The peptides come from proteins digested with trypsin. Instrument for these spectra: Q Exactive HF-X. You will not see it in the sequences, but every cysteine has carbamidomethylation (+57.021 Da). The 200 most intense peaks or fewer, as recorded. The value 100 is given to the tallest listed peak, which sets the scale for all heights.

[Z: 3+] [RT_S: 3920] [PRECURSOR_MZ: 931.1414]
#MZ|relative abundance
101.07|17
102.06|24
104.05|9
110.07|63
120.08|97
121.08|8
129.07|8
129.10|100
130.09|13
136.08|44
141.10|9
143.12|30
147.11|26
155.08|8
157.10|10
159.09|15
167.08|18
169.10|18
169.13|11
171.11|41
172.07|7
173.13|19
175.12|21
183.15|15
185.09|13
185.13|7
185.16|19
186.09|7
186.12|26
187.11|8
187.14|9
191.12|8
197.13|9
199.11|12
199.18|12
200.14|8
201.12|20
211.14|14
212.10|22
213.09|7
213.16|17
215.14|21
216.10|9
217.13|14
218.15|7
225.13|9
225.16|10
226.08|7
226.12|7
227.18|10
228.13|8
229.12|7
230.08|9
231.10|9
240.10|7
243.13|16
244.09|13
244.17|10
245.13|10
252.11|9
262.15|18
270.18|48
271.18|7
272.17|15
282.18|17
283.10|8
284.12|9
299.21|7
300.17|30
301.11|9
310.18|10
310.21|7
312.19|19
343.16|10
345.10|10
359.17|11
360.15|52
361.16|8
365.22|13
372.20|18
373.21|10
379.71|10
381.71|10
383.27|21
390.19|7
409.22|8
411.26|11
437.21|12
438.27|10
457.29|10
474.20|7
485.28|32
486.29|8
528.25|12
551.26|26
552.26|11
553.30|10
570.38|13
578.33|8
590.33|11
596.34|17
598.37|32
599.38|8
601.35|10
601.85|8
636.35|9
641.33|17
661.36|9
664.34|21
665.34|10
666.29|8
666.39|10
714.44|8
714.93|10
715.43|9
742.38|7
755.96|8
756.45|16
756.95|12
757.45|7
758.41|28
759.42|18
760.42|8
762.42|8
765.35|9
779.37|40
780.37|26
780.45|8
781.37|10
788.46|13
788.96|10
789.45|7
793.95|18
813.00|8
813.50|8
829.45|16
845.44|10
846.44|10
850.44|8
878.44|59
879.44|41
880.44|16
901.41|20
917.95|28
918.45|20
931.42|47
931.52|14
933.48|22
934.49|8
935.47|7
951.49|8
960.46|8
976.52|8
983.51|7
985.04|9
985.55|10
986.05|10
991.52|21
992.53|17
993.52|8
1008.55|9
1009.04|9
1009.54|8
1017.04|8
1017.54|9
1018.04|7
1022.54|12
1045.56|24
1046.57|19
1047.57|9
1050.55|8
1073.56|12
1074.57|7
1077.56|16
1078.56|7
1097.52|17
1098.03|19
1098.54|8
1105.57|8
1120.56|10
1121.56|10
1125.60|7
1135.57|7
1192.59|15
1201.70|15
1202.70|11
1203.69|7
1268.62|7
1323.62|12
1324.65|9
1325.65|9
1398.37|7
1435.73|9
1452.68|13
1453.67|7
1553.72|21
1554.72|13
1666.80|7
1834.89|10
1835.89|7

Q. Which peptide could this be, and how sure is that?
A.
1. GKWLIPFDPALTEMDTFYLDKYK 0.99

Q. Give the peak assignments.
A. y(1) (147.11), y(2) (310.18), y(3) (438.27), y(4) (553.30), y(5) (666.39), y(6) (829.45), y(7) (976.52), y(8) (1077.56), y(9) (1192.59), y(10) (1323.62), y(11) (1452.68), y(12) (1553.72), y(13) (1666.80), y(15) (1834.89), y(15)^2 (917.95), y(18)^2 (1097.52), b(2) (186.12), b(3) (372.20), b(4) (485.28), b(5) (598.37), b(10) (1125.60), y(1)-H2O (129.10), y(1)-NH3 (130.09), b(2)-NH3 (169.10), b(12)-H2O^2 (661.36), a(4) (457.29), a(5) (570.38), internal PAL (282.18), internal DPA (284.12), internal PFD (360.15), internal PFDPA (528.25), internal PFDPAL (641.33), imm. E (102.06), imm. M (104.05), imm. F (120.08), imm. Y (136.08), imm. W (159.09), imm. F+i (121.08), internal PFD+i (361.16), b(4)+i (486.29), b(5)+i (599.38), y(15)^2+i (918.45), y(8)+i (1078.56), y(18)^2+i (1098.03), y(11)+i (1453.67), y(12)+i (1554.72), y(15)+i (1835.89)

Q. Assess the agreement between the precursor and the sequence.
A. The mass error is +1.6 ppm, as the calculated m/z is 931.1399.